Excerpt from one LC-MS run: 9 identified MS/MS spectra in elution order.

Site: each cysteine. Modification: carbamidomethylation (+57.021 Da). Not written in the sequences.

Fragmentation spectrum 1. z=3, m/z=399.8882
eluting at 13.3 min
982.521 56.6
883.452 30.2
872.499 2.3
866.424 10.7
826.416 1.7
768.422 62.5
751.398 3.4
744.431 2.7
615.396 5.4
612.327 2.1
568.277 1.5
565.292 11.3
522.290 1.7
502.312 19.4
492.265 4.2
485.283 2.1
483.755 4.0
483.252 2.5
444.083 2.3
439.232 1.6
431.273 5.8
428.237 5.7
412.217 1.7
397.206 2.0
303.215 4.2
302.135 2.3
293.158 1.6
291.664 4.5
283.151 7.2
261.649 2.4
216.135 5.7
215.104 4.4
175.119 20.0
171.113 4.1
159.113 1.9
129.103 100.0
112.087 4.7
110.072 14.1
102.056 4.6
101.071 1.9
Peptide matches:
* SKVDSVHNRR (prob. 99%)
Peaks accounted for: 768.422 -> y6, 982.521 -> y8, 883.452 -> y7, 175.119 -> y1, 110.072 -> immonium H, 565.292 -> y4-NH3, 866.424 -> y7-NH3, 283.151 -> y4-NH3++, 216.135 -> b2, 428.237 -> y3-NH3, 112.087 -> immonium R-NH3, 291.664 -> y4++, 215.104 -> VD internal, 751.398 -> y6-NH3, 483.252 -> y8-NH3++, 302.135 -> VDS internal, 412.217 -> b4-H2O
Likely co-fragmented peptide: KAQQELAQKR (3+), giving 303.215 -> y2, 431.273 -> y3, 502.312 -> y4, 615.396 -> y5, 872.499 -> y7

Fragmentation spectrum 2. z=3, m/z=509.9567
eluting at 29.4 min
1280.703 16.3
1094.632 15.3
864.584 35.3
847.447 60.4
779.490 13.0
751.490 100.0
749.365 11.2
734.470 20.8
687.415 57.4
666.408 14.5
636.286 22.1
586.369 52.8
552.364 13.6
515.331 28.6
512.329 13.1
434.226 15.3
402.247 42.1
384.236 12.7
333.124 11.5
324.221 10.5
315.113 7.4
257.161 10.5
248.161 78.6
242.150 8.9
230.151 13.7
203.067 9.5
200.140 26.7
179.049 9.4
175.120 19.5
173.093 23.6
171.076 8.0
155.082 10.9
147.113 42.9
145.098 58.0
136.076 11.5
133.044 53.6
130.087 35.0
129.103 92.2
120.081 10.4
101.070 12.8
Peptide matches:
* NLRKPGILSDADTK (prob. 99%)
Peaks accounted for: 751.490 -> a7, 129.103 -> y1-H2O, 248.161 -> y2, 147.113 -> y1, 130.087 -> y1-NH3, 200.140 -> a2, 173.093 -> y3-H2O++, 636.286 -> y6, 1280.703 -> b12, 1094.632 -> b10, 434.226 -> y4, 666.408 -> b6, 230.151 -> y2-H2O, 512.329 -> b4, 779.490 -> b7, 384.236 -> b3, 749.365 -> y7
Likely co-fragmented peptide: TACTALGAVR (2+), giving 175.120 -> y1, 333.124 -> b3, 402.247 -> y4, 515.331 -> y5, 586.369 -> y6, 687.415 -> y7, 847.447 -> y8

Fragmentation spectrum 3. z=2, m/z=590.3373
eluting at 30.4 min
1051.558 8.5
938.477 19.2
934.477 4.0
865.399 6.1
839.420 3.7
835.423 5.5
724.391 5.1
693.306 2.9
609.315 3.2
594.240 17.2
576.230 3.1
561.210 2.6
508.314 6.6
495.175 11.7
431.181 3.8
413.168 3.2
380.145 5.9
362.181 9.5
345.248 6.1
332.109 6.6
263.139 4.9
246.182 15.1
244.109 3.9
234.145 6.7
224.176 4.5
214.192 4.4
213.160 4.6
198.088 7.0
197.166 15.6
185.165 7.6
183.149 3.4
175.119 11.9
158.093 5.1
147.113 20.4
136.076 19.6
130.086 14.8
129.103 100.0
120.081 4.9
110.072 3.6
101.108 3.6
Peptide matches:
* KIVDSEYVVK (prob. 99%)
Peaks accounted for: 129.103 -> y1-H2O, 147.113 -> y1, 136.076 -> immonium Y, 938.477 -> y8, 246.182 -> y2, 130.086 -> y1-NH3, 495.175 -> DSEY internal, 1051.558 -> y9, 508.314 -> y4, 332.109 -> DSE internal, 345.248 -> y3, 380.145 -> SEY internal, 835.423 -> b7, 724.391 -> y6, 224.176 -> b2-H2O, 214.192 -> a2, 934.477 -> b8, 431.181 -> VDSE internal, 839.420 -> y7, 101.108 -> a1

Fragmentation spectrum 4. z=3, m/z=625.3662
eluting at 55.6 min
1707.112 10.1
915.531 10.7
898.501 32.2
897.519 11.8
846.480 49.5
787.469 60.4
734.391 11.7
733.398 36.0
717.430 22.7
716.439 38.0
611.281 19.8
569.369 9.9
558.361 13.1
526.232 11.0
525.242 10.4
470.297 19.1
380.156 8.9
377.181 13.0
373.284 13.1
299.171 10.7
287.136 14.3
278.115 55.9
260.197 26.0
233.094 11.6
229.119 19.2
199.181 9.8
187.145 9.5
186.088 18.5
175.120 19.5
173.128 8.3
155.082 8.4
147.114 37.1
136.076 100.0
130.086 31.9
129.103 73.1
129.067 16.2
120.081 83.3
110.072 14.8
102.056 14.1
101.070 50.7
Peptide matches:
* YNVKVELIQAGTGQLLK (prob. 99%)
Peaks accounted for: 136.076 -> immonium Y, 129.103 -> y1-H2O, 787.469 -> y8, 278.115 -> b2, 846.480 -> b7, 716.439 -> y7, 147.114 -> y1, 733.398 -> b6, 898.501 -> y9-NH3, 130.086 -> y1-NH3, 260.197 -> y2, 229.119 -> VE internal, 470.297 -> KVEL internal, 186.088 -> GQ internal, 129.067 -> AG internal, 287.136 -> TGQ internal, 102.056 -> immonium E, 373.284 -> y3, 558.361 -> y5, 377.181 -> b3, 897.519 -> y9-H2O, 915.531 -> y9, 299.171 -> GQL internal, 187.145 -> y3++

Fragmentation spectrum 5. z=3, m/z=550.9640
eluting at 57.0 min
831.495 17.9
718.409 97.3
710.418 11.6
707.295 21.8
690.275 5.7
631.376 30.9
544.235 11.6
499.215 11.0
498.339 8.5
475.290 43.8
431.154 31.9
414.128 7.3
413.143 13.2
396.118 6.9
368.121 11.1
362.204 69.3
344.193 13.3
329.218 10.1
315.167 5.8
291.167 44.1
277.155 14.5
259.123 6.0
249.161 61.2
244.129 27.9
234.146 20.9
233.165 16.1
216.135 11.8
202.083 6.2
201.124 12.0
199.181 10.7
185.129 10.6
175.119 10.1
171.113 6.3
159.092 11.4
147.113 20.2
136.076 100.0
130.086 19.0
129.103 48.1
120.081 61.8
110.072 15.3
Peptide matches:
* YIGGNSDIISGVIAGSK (prob. 99%)
Peaks accounted for: 136.076 -> immonium Y, 718.409 -> y8, 362.204 -> y4, 249.161 -> a2, 129.103 -> y1-H2O, 291.167 -> y3, 475.290 -> y5, 631.376 -> y7, 244.129 -> SGV internal, 707.295 -> b7, 234.146 -> y2, 147.113 -> y1, 130.086 -> y1-NH3, 831.495 -> y9, 277.155 -> b2, 344.193 -> y4-H2O, 201.124 -> IS internal, 216.135 -> y2-H2O, 185.129 -> IA internal, 171.113 -> IG internal, 202.083 -> NS internal, 690.275 -> b7-NH3

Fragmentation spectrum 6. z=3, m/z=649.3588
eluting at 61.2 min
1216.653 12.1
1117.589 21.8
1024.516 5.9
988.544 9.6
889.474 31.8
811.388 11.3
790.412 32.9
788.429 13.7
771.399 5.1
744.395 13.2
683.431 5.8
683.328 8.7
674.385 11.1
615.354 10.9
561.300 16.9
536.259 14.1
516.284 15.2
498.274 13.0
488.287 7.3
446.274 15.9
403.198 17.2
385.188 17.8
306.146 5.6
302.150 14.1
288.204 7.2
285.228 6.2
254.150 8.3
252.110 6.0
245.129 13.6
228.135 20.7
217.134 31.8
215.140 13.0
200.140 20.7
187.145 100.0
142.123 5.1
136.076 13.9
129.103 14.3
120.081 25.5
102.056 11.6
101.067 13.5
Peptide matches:
* TLPFGTLVEVTNLDNGKK (prob. 99%)
Peaks accounted for: 187.145 -> a2, 889.474 -> y8, 217.134 -> PF-CO internal, 120.081 -> immonium F, 1117.589 -> y10, 228.135 -> NL internal, 200.140 -> NL-CO internal, 403.198 -> PFGT internal, 561.300 -> y5, 446.274 -> y4, 516.284 -> b5, 129.103 -> y1-H2O, 302.150 -> PFG internal, 788.429 -> y7, 245.129 -> PF internal, 215.140 -> b2, 498.274 -> b5-H2O, 1216.653 -> y11, 102.056 -> immonium E, 674.385 -> y6, 615.354 -> PFGTLV internal, 988.544 -> y9, 488.287 -> a5, 306.146 -> FGT internal, 771.399 -> y7-NH3
Likely co-fragmented peptide: NHVNAFQLAYPEFELR (3+), giving 252.110 -> b2, 288.204 -> y2, 536.259 -> b5, 683.328 -> b6, 790.412 -> y6, 811.388 -> b7, 1024.516 -> y8

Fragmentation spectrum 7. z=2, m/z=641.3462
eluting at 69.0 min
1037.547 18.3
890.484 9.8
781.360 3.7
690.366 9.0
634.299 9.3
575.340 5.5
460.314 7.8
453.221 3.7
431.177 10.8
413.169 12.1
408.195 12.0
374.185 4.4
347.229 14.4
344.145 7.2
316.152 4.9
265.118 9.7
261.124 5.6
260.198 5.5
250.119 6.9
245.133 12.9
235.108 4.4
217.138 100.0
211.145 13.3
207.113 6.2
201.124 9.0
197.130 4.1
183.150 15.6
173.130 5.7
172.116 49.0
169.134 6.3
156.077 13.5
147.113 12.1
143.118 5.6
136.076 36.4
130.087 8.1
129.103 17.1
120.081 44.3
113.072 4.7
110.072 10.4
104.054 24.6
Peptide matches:
* MIFSIDDLSIK (prob. 99%)
Peaks accounted for: 217.138 -> a2, 120.081 -> immonium F, 104.054 -> immonium M, 1037.547 -> y9, 129.103 -> y1-H2O, 347.229 -> y3, 245.133 -> b2, 147.113 -> y1, 431.177 -> SIDD internal, 890.484 -> y8, 201.124 -> SI internal, 690.366 -> y6, 130.087 -> y1-NH3, 460.314 -> y4, 344.145 -> IDD internal, 207.113 -> FS-CO internal, 173.130 -> SI-CO internal, 260.198 -> y2, 575.340 -> y5, 316.152 -> SID internal, 374.185 -> b3-H2O, 235.108 -> FS internal

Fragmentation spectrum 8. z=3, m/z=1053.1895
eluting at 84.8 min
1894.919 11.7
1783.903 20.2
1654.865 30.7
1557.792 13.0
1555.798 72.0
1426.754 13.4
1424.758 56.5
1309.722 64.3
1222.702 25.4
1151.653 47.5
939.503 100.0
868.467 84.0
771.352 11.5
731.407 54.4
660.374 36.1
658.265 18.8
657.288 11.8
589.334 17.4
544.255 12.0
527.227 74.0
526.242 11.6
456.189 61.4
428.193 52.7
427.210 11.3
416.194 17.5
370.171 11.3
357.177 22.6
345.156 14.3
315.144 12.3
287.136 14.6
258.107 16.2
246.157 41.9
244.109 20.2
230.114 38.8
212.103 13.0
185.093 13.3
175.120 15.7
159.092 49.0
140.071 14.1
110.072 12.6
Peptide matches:
* QTGWAMLASNSVQEVMDSAVIAHAATLEAR (prob. 99%)
Peaks accounted for: 939.503 -> y9, 868.467 -> y8, 527.227 -> b5-NH3, 1555.798 -> y15, 1309.722 -> y13, 456.189 -> b4-NH3, 1424.758 -> y14, 731.407 -> y7, 159.092 -> immonium W, 1151.653 -> y11, 246.157 -> y2, 230.114 -> b2, 660.374 -> y6, 1654.865 -> y16, 1222.702 -> y12, 357.177 -> VQE internal, 1783.903 -> y17, 244.109 -> GW internal, 658.265 -> b6-NH3, 416.194 -> TGWA internal, 589.334 -> y5, 258.107 -> QE internal, 175.120 -> y1, 287.136 -> b3, 345.156 -> TGW internal, 212.103 -> b2-H2O, 110.072 -> immonium H, 315.144 -> GWA internal, 544.255 -> b5, 657.288 -> b6-H2O, 1894.919 -> y18-NH3, 526.242 -> b5-H2O, 771.352 -> b7-NH3

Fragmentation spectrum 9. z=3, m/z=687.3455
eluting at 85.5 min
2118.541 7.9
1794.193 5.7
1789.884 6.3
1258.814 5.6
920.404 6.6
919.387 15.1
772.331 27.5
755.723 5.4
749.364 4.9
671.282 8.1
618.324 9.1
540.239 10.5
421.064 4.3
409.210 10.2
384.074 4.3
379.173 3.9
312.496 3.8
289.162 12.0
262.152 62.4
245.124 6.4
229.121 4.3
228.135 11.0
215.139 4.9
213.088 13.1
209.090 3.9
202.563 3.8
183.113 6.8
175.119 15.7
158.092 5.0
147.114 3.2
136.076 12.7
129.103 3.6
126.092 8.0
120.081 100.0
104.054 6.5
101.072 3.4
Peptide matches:
* LNPDLTIGGIFFTMYDSR (prob. 90%)
Peaks accounted for: 120.081 -> immonium F, 262.152 -> y2, 772.331 -> y6, 175.119 -> y1, 919.387 -> y7, 213.088 -> PD internal, 136.076 -> immonium Y, 228.135 -> b2, 540.239 -> y4, 671.282 -> y5, 104.054 -> immonium M, 245.124 -> y2-NH3, 158.092 -> y1-NH3, 215.139 -> LT internal

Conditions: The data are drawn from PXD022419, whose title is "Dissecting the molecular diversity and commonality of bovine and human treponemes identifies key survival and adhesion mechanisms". Sample details: material: cell pellet. The enzyme used for digestion was trypsin. The instrument in this experiment was Q Exactive.